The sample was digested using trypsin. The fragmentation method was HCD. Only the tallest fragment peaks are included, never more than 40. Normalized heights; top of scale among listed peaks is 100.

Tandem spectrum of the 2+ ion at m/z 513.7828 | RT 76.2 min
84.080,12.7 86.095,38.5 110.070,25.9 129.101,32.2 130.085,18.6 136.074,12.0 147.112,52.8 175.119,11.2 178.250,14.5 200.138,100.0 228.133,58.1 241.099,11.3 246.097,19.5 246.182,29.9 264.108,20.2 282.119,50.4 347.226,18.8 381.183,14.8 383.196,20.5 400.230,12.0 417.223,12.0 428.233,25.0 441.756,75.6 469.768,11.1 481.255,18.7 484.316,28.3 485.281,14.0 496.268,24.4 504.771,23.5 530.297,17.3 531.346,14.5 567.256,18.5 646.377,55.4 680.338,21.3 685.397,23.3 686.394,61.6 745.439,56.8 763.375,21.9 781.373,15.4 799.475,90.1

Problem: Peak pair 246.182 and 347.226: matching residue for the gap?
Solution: The distance between the peaks is 101.044, which fits the residue mass of threonine (T), 101.048.

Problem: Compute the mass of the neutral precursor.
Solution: 1025.551 Da, calculated as (m/z − 1.00728) × 2.

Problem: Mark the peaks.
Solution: 147.112 y1, 246.182 y2, 347.226 y3, 531.346 y5, 646.377 y6, 745.439 y7, 441.756 y8++, 485.281 y9++, 282.119 b3, 381.183 b4, 567.256 b6, 680.338 b7, 781.373 b8, 129.101 y1-H2O, 130.085 y1-NH3, 264.108 b3-H2O, 763.375 b8-H2O, 504.771 parent-H2O++, 84.080 imm. K-NH3, 86.095 imm. L/I, 110.070 imm. H

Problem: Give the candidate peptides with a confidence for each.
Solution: GSHVDALTVK
Certainty: 99%